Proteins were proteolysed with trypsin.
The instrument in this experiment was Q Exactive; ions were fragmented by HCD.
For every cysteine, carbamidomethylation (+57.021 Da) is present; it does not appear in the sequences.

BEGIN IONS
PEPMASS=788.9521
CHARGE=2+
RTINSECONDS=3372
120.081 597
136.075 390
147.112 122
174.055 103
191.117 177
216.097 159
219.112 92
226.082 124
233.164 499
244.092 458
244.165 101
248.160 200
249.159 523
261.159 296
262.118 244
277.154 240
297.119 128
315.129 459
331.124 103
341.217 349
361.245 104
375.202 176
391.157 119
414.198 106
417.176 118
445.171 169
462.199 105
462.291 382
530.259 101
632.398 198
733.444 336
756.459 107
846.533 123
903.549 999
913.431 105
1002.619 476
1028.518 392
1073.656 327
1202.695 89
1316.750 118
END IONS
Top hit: LFNEAVGLTGITLTK [99%]
Molecular formula: C72H121N17O22 | Calculated monoisotopic mass: 1575.8872 Da | Precursor mass error: +1.5 ppm | Intensity explained: 72% | Bonds covered: 12 of 14
Marked peaks: y1 = 147.112, y2 = 248.160, y3 = 361.245, y4 = 462.291, y6 = 632.398, y7 = 733.444, y8 = 846.533, y9 = 903.549, y10 = 1002.619, y11 = 1073.656, y12 = 1202.695, y13 = 1316.750, b2 = 261.159, b3 = 375.202, a2 = 233.164, int NE-CO = 216.097, int NE-H2O = 226.082, int NE = 244.092, int FN = 262.118, int NEA-H2O = 297.119, int NEA = 315.129, int AVGL = 341.217, int NEAV = 414.198, int FNEA = 462.199, Imm-F = 120.081